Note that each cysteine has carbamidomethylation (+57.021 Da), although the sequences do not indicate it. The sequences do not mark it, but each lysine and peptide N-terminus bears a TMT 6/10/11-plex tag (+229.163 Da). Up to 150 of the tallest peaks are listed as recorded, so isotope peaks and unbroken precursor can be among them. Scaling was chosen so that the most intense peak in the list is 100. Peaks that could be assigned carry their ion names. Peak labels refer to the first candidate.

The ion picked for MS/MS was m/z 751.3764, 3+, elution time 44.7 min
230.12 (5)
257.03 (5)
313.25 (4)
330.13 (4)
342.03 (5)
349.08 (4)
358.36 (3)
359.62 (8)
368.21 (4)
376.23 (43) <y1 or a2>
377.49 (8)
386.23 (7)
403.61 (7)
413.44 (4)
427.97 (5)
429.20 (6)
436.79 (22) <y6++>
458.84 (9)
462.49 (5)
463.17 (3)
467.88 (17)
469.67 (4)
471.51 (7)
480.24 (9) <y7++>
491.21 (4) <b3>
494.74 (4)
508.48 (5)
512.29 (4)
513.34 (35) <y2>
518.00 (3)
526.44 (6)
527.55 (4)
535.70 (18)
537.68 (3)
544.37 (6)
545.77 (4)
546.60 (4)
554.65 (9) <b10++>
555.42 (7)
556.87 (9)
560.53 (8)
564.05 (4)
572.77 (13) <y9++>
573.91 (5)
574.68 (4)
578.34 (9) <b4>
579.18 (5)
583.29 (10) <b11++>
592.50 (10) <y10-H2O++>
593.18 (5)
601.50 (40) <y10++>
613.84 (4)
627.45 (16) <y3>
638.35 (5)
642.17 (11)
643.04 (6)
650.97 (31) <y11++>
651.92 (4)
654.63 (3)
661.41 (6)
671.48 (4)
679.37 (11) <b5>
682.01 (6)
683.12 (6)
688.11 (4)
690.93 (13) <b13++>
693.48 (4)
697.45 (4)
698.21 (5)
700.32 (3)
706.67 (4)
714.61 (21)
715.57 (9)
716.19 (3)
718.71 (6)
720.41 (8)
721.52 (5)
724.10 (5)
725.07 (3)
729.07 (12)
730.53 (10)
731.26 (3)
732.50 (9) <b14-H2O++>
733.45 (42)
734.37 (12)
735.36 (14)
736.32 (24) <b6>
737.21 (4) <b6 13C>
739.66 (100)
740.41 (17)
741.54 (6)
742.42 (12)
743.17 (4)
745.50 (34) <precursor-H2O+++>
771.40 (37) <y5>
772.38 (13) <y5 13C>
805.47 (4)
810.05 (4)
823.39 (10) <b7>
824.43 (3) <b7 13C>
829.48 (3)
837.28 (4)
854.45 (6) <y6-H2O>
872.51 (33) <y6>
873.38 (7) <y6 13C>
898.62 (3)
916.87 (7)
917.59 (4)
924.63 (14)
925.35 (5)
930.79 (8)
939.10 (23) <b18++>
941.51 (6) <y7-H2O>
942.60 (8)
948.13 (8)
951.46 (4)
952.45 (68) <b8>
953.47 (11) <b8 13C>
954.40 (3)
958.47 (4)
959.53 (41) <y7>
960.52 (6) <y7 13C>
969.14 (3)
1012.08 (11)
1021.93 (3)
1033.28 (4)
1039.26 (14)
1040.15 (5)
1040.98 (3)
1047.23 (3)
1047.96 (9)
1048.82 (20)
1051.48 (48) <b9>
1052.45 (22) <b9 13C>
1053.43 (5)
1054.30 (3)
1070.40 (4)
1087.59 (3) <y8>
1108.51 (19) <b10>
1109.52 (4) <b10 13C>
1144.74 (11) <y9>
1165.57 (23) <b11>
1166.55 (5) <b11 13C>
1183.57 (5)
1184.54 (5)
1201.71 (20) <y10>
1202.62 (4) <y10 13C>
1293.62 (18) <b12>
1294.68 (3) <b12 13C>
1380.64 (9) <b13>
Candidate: SSSSTGSEVGGQSTGSNHK
Posterior probability: 99%
PTMs: only the fixed ones | Monoisotopic mass: 2251.1082 Da | Mass error: -0.4 ppm | Protein match: Trinucleotide repeat-containing gene 6B protein (TNRC6B, Q9UPQ9) | Location: 561-579 | Protein's organism: Homo sapiens | Residues whose order the peaks leave open: S1-S3, G15-S16

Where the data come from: Origin (species): Homo sapiens. The proteins underwent trypsin digestion. Mass spectrometer: Orbitrap Fusion. Fragmentation method: CID. Fragment masses are of low resolution, good to about 0.5 m/z.